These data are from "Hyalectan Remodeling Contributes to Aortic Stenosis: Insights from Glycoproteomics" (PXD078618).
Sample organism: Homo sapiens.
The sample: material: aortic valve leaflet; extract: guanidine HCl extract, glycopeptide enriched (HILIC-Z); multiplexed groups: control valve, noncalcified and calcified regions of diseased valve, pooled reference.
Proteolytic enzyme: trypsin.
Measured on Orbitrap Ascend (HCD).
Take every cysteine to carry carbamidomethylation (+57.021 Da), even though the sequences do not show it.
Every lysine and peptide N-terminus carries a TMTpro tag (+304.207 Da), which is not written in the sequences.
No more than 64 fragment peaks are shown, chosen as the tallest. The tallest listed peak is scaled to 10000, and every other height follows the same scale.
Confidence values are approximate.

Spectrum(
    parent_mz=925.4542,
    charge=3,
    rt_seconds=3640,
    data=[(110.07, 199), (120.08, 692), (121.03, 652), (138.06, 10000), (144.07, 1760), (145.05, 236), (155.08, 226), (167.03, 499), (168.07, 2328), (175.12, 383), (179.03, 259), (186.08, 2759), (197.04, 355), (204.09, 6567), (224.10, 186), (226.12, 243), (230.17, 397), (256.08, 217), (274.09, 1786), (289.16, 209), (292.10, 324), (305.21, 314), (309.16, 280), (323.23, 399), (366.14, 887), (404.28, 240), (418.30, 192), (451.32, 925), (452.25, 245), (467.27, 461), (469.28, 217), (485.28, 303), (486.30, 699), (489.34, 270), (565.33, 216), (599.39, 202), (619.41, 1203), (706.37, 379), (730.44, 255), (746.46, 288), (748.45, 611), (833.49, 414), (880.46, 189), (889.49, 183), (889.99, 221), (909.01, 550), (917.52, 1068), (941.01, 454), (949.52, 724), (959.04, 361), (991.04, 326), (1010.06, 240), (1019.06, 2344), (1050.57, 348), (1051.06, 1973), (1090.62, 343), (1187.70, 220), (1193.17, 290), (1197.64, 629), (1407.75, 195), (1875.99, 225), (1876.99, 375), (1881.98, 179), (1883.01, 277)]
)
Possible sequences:
* M(+15.99)IENGSLSFLPTLR plus an N-glycan near 876 Da; its composition is open (confidence 90%)
Observed mass: 2773.341 Da
Interpreted peaks: 175.12: y1, 486.30: y4, 599.39: y5, 746.46: y6, 833.49: y7, 1090.62: y10, 452.25: b1, 565.33: b2, 469.28: y4-NH3, 138.06: ox HexNAc fragment, 144.07: ox HexNAc fragment, 168.07: ox HexNAc-2H2O, 186.08: ox HexNAc-H2O, 204.09: ox HexNAc, 366.14: ox HexHexNAc, 949.52: Y0²⁺, 1051.06: Y1²⁺, 120.08: immonium F, 305.21: intact tag